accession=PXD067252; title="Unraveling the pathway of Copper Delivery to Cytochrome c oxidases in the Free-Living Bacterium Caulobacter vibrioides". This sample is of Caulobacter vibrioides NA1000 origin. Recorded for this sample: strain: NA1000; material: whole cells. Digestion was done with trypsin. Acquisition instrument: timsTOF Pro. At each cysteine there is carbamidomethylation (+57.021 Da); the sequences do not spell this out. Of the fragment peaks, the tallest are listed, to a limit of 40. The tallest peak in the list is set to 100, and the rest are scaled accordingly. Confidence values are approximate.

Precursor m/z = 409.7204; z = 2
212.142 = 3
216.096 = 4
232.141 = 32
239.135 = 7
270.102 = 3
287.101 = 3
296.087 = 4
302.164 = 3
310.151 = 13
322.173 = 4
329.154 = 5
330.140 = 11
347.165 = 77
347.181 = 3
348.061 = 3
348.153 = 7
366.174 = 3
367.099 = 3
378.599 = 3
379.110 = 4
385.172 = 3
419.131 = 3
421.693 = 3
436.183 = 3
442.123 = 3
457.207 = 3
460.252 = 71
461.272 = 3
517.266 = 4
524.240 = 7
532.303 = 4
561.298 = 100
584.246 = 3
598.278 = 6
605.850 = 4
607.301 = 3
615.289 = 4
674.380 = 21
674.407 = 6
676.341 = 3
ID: GSITIN[Deamidated]GR (high, 99%)
PTMs: deamidation on N6; Chemical formula: C33H59N11O13; Theoretical neutral mass: 817.4294 Da; Share of listed intensity explained: 70%; Bond coverage: 5 of 7; Organism: Caulobacter vibrioides
Assigned peaks: {"y2": 232.14, "y3": 347.17, "y4": 460.25, "y5": 561.30, "y6": 674.38, "y3-H2O": 329.15, "y3-NH3": 330.14}